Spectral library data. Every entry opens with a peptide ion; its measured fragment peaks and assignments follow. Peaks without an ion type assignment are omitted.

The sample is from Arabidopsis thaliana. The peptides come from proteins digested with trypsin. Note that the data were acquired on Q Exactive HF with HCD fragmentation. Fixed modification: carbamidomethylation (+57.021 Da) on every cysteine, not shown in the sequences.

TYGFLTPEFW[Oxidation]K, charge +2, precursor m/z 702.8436
BEGIN PEAKS
- 120.081[27] [imm. F]
- 129.103[8] [y1-H2O]
- 136.076[22] [imm. Y]
- 147.113[7] [y1]
- 159.092[6] [imm. W]
- 215.139[4] [LT internal]
- 237.123[100] [a2]
- 265.118[27] [b2]
- 318.182[3] [GFL internal]
- 322.140[20] [b3]
- 349.186[7] [y2]
- 576.243[3] [PEFW[Oxidation] internal]
- 722.351[40] [y5]
- 823.396[30] [y6]
- 936.486[17] [y7]
- 1083.541[3] [y8]
- 1140.575[39] [y9]
END PEAKS
Confidence in the match: very likely